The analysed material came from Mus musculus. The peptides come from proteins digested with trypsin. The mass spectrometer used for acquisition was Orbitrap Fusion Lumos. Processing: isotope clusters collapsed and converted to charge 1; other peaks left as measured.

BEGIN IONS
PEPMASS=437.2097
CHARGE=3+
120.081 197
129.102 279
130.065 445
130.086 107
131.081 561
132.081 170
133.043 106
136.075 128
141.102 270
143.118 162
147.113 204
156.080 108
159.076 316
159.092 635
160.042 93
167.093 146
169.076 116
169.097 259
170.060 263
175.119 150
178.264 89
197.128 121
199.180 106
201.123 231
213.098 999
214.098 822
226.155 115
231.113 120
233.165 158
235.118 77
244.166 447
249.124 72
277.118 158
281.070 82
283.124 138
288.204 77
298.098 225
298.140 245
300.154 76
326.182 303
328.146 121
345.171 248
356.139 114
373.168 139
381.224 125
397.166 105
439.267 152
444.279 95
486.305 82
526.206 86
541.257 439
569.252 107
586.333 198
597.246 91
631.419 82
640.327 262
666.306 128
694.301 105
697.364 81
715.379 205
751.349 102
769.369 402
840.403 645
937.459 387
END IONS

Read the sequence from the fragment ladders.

The precursor m/z of 437.2097 at charge 3+ translates to a neutral mass of 1308.607 Da.

Stepping through the y ions from the C-terminus, beginning from water plus a proton (19.018):
y1 147.113: +128.095 = K
y2 244.166: +97.053 = P
y3 381.224: +137.058 = H
y5 640.327: +259.103 = a gap (could be C(+57.02) + V, or M + Q, in either order)
y7 840.403: +200.076 = a gap (could be A + E, in either order)
y8 937.459: +97.056 = P
Final y -> MH+: 372.16 = perhaps W + W

Reading from the N-terminal end, the b series starts at a proton (1.007):
b2 373.168: +372.161 = perhaps W + W
b4 541.257: +168.089 = a gap (could be A + P, in either order)
b6 769.369: +228.112 = a gap (could be D + L/I, or E + V, or M + P, in either order)

From b 541.257, y 840.403 and the neutral mass: 71.04 = A
From b 541.257, y 640.327 and the neutral mass: 129.04 = E
From b 769.369, y 640.327 and the neutral mass: 99.07 = V
From b 769.369, y 381.224 and the neutral mass: 160.03 = C(+57.02)

That gives (372.161 Da)PAEVC[Carbamidomethyl]HPK; these steps do not settle the rest.

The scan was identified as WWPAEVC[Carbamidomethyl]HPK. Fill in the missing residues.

Gap 372.161 -> WW (372.159)
Calculated mass 1308.607 Da; observed 1308.607 Da.

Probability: 99%
Annotation: y1-H2O = 129.102; y1-NH3 = 130.086; imm(C(cam)) = 133.043; y1 = 147.113; imm(W) = 159.092; y2-H2O = 226.155; y2 = 244.166; int(PAE) = 298.140; int(AEV) = 300.154; a2 = 345.171; b2 = 373.168; y3 = 381.224; int(VC[Carbamidomethyl]H) = 397.166; int(EVC[Carbamidomethyl]H) = 526.206; b4 = 541.257; y5 = 640.327; int(PAEVC[Carbamidomethyl]H) = 694.301; b6-H2O = 751.349; b6 = 769.369; y7 = 840.403; y8 = 937.459